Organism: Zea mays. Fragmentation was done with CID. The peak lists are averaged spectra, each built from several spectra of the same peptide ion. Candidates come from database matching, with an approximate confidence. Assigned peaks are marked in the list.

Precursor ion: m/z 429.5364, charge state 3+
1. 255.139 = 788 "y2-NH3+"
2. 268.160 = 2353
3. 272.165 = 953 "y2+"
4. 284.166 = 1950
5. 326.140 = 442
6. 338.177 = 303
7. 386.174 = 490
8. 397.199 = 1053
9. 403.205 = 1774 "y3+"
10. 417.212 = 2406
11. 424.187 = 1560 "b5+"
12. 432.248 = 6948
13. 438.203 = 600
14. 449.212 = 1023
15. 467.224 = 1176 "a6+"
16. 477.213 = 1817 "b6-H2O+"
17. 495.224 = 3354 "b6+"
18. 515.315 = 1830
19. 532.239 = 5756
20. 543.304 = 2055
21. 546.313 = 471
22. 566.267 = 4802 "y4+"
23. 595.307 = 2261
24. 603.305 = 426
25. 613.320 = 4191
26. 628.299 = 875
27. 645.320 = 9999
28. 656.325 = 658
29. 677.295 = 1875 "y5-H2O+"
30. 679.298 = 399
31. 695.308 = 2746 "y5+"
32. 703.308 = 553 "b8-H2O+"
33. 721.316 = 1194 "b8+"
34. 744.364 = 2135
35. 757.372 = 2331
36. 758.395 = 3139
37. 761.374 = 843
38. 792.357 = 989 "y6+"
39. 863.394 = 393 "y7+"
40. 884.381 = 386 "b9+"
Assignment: GAGHTAPEYMPR
ID confidence: 0.99
Modifications: none | Cleavages seen: 6 of 11